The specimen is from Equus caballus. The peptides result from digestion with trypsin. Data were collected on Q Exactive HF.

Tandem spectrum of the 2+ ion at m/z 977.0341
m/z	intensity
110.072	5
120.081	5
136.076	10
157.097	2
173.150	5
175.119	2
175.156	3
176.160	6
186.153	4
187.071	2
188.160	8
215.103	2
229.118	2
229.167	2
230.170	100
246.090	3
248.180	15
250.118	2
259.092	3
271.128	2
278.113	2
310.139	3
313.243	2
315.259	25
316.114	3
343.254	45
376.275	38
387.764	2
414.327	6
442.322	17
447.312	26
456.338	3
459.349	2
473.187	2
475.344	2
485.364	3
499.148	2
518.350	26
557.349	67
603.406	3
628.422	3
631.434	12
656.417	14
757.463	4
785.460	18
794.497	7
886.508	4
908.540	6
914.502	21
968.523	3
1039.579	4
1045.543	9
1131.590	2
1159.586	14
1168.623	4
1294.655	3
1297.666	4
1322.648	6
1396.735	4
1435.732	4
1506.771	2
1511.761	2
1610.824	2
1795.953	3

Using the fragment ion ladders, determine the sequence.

The neutral mass of the precursor (m/z 977.0341, 2+) is 1952.054 Da.

y ions, from the C-terminus, starting at water plus a proton (19.018):
y1 376.275: +357.257 = K(+229.16)
y2 447.312: +71.037 = A
y3 518.350: +71.038 = A
y4 631.434: +113.084 = L/I
y5 794.497: +163.063 = Y
y6 908.540: +114.043 = N
y7 1039.579: +131.039 = M
y8 1168.623: +129.044 = E
y9 1297.666: +129.043 = E
y10 1396.735: +99.069 = V
y11 1511.761: +115.026 = D
y12 1610.824: +99.063 = V
Gap from the last y ion to MH+: 342.24 = L/I with the terminal +229.16

With a proton (1.007) as the starting point, the b ladder from the N-terminus reads:
b1 343.254: +342.247 = L/I with the terminal +229.16
b2 442.322: +99.068 = V
b3 557.349: +115.027 = D
b4 656.417: +99.068 = V
b5 785.460: +129.043 = E
b6 914.502: +129.042 = E
b7 1045.543: +131.041 = M
b8 1159.586: +114.043 = N
b9 1322.648: +163.062 = Y
b10 1435.732: +113.084 = L/I
b11 1506.771: +71.039 = A
From the end of the b ladder to the whole peptide (MH+, less water): 428.28 = possibly A + K(+229.16) (order not shown)

Spectrum assigned to (tmt)-LVDVEEMNYLAAK(tmt) (calc. 1952.069 Da). Telling L from I takes more than these masses.

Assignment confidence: 99%
Peak labels: 136.076 -> immonium Y; 215.103 -> internal-VD; 229.118 -> internal-VE; 230.170 -> tag ion; 246.090 -> internal-MN; 250.118 -> internal-NY-CO; 259.092 -> internal-EE; 278.113 -> internal-NY; 315.259 -> a1; 343.254 -> b1; 376.275 -> y1; 414.327 -> a2; 442.322 -> b2; 447.312 -> y2; 473.187 -> internal-DVEE; 518.350 -> y3; 557.349 -> b3; 628.422 -> a4; 631.434 -> y4; 656.417 -> b4; 757.463 -> a5; 785.460 -> b5; 794.497 -> y5; 886.508 -> a6; 908.540 -> y6; 914.502 -> b6; 968.523 -> p-NH3²⁺; 1039.579 -> y7; 1045.543 -> b7; 1131.590 -> a8; 1159.586 -> b8; 1168.623 -> y8; 1294.655 -> a9; 1297.666 -> y9; 1322.648 -> b9; 1396.735 -> y10; 1435.732 -> b10; 1506.771 -> b11; 1511.761 -> y11; 1610.824 -> y12